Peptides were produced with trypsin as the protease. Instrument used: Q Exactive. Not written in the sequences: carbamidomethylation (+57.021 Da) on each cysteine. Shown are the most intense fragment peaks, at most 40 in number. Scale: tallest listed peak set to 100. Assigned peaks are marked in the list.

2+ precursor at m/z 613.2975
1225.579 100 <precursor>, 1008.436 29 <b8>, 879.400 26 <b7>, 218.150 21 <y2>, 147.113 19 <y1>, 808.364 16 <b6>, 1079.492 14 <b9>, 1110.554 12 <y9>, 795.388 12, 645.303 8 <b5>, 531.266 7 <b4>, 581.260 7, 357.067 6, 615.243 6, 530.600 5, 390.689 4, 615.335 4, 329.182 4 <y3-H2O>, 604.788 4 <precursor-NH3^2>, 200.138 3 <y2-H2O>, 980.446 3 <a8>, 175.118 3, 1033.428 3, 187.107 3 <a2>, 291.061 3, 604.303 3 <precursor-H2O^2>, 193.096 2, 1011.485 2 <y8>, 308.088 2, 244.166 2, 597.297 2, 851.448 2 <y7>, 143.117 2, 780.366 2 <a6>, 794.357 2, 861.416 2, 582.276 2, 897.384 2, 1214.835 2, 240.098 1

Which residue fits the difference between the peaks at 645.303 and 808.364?
Taking the difference yields 163.061, in agreement with tyrosine (Y), residue mass 163.063.

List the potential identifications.
1. DVCK(me2)NYAEAK (90%)

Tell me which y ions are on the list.
y1, y2, y7, y8 and y9.

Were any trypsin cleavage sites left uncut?
There are none.